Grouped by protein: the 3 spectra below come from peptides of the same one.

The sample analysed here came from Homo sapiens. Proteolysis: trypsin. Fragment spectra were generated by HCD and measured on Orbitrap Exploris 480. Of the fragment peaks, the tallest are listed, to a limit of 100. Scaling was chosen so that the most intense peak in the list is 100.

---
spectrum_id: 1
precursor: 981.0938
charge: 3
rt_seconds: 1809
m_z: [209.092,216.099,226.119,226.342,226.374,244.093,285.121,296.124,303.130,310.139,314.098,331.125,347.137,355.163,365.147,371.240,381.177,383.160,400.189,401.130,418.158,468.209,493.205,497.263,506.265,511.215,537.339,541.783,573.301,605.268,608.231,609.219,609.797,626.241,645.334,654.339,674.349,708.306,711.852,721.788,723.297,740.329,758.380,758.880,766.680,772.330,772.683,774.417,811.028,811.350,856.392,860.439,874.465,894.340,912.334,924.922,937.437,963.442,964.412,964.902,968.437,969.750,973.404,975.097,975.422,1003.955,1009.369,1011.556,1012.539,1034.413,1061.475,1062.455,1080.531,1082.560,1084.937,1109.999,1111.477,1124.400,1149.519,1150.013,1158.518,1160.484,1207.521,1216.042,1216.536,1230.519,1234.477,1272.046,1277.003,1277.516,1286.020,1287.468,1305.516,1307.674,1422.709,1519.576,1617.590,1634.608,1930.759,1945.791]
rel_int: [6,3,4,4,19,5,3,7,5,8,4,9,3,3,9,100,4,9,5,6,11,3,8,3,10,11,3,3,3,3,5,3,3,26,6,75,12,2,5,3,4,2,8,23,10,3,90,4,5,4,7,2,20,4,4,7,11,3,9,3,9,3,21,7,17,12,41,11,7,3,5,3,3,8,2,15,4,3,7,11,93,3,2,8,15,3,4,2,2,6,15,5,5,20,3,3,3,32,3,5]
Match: (pyro)-QPSSQDPPDASHC(cam)EDPQAHTVTSDPVR, 0.99
Fragment annotation:
| m/z | ion |
|---|---|
| 371.240 | y(3) |
| 1158.518 | y(21)(2+) |
| 654.339 | y(12)(2+) |
| 1634.608 | b(15) |
| 626.241 | b(6) |
| 874.465 | y(8) |
| 1307.674 | y(12) |
| 975.422 | precursor-NH3(3+) |
| 1286.020 | b(24)(2+) |
| 1216.536 | y(22)(2+)+i |
| 1109.999 | y(20)(2+) |
| 674.349 | y(6) |
| 1003.955 | y(18)(2+) |
| 1150.013 | y(21)-NH3(2+) |
| 511.215 | b(5) |
| 418.158 | internal SSQD |
| 506.265 | y(9)(2+) |
| 365.147 | b(4)-H2O |
| 383.160 | b(4) |
| 968.437 | y(17)(2+) |
| 331.125 | internal SQD |
| 493.205 | b(5)-H2O |
| 1082.560 | y(10) |
| 1216.042 | y(22)(2+) |
| 310.139 | internal DPP |
| 296.124 | b(3) |
| 1149.519 | y(21)-H2O(2+) |
| 856.392 | y(15)(2+) |
| 975.097 | precursor-H2O(3+) |
| 924.922 | y(16)(2+) |
| 645.334 | y(12)-H2O(2+) |
| 209.092 | b(2) |
| 1277.516 | b(24)-NH3(2+) |
| 608.231 | b(6)-H2O |
| 244.093 | internal QD |
| 1061.475 | y(19)(2+) |
| 303.130 | internal SSQ |
| 711.852 | y(13)(2+) |
| 381.177 | internal PPDA |
| 226.119 | internal PQ |
| 723.297 | b(7) |
| 609.219 | b(6)-NH3 |
| 1034.413 | b(19)(2+) |
| 216.099 | internal SQ |
| 1617.590 | b(15)-NH3 |
| 468.209 | internal PPDAS |
| 573.301 | y(5) |
| 1930.759 | b(18) |
| 541.783 | y(10)(2+) |
| 1519.576 | b(14) |
| 355.163 | a(4) |
| 497.263 | y(9)-H2O(2+) |
| 1422.709 | y(13) |
| 285.121 | internal SSQ-H2O |
| 1230.519 | b(12) |
| 605.268 | internal PPDASH |
| 1207.521 | y(22)-NH3(2+) |
| 1084.937 | b(20)(2+) |
| 1277.003 | b(24)-H2O(2+) |

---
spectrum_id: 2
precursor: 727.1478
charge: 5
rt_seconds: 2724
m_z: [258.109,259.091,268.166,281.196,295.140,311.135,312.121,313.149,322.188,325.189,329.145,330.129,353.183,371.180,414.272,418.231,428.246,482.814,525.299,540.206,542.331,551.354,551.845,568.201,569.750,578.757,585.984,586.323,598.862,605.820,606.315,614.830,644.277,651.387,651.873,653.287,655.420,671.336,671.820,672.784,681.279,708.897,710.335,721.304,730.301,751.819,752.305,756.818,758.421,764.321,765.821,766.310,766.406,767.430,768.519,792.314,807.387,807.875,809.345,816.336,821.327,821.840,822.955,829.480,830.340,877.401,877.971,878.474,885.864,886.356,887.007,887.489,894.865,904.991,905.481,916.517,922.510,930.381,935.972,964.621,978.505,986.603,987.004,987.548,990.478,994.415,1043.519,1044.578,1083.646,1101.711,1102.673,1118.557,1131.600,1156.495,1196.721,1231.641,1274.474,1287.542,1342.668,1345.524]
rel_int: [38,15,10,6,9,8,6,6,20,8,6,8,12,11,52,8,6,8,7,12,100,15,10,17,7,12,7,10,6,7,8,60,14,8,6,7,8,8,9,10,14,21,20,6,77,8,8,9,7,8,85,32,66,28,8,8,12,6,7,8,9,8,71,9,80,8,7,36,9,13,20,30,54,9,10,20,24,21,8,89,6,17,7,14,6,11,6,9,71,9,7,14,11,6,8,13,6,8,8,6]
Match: GKLEGADHSC(cam)TMGDAEEAQIDDEAHPVLLQPVAK, 0.99
Fragment annotation:
| m/z | ion |
|---|---|
| 542.331 | y(5) |
| 964.621 | y(9) |
| 765.821 | b(15)(2+) |
| 830.340 | b(16)(2+) |
| 730.301 | b(14)(2+) |
| 822.955 | y(15)(2+) |
| 766.406 | y(14)(2+) |
| 894.865 | b(17)(2+) |
| 414.272 | y(4) |
| 258.109 | internal EGA |
| 878.474 | y(16)-NH3(2+) |
| 922.510 | y(17)(2+) |
| 930.381 | b(18)(2+) |
| 708.897 | y(13)(2+) |
| 551.354 | internal PVLLQ |
| 259.091 | internal EE |
| 644.277 | b(12)(2+) |
| 886.356 | b(17)-NH3(2+) |
| 578.757 | b(11)(2+) |
| 994.415 | b(19)(2+) |
| 672.784 | b(13)(2+) |
| 268.166 | internal PVA |
| 821.327 | b(16)-H2O(2+) |
| 885.864 | b(17)-H2O(2+) |
| 756.818 | b(15)-H2O(2+) |
| 482.814 | y(9)(2+) |
| 671.336 | b(7) |
| 651.387 | y(12)(2+) |
| 325.189 | internal QPV |
| 311.135 | internal EAQ-H2O |
| 1287.542 | b(12) |
| 330.129 | internal AEE |
| 655.420 | y(6) |
| 569.750 | b(11)-H2O(2+) |
| 525.299 | y(5)-NH3 |
| 877.971 | y(16)-H2O(2+) |
| 428.246 | b(4) |
| 281.196 | b(3)-H2O |
| 721.304 | b(14)-H2O(2+) |
| 978.505 | y(18)-NH3(2+) |
| 329.145 | internal EAQ |
| 312.121 | internal AEE-H2O |
| 1156.495 | b(11) |

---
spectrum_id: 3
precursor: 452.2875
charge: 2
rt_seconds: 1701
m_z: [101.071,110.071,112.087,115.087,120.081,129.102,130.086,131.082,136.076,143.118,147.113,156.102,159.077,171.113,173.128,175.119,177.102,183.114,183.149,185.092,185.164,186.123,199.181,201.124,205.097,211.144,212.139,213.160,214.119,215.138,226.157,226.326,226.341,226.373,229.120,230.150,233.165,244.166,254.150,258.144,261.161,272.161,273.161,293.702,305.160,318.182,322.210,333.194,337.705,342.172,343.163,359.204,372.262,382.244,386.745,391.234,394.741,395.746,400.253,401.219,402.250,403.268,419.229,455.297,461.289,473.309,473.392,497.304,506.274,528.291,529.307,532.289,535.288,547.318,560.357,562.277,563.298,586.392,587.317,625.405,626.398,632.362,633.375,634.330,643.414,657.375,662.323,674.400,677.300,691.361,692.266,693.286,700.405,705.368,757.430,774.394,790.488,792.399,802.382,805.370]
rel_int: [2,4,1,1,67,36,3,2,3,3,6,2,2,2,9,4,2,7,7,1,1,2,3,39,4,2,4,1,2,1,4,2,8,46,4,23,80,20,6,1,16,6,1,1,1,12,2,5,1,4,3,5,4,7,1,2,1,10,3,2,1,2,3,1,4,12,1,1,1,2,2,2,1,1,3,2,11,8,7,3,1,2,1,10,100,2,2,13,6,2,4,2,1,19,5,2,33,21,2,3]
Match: LFGLTKPK, 0.99
Fragment annotation:
| m/z | ion |
|---|---|
| 643.414 | y(6) |
| 233.165 | a(2) |
| 120.081 | Imm-F |
| 129.102 | y(1)-H2O |
| 790.488 | y(7) |
| 230.150 | internal TK |
| 244.166 | y(2) |
| 261.161 | b(2) |
| 473.309 | y(4) |
| 318.182 | b(3) |
| 395.746 | y(7)(2+) |
| 586.392 | y(5) |
| 147.113 | y(1) |
| 272.161 | internal GLT |
| 254.150 | internal GLT-H2O |
| 226.157 | y(2)-H2O |
| 372.262 | y(3) |
| 205.097 | internal FG |
| 212.139 | internal TK-H2O |
| 419.229 | internal FGLT |
| 625.405 | y(6)-H2O |
| 130.086 | y(1)-NH3 |
| 400.253 | internal GLTK |
| 143.118 | internal GL-CO |
| 177.102 | internal FG-CO |
| 171.113 | internal GL |
| 322.210 | y(6)(2+) |
| 215.138 | internal LT |
| 455.297 | y(4)-H2O |
| 293.702 | y(5)(2+) |

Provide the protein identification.
A-kinase anchor protein 13 (AKAP13, Q12802).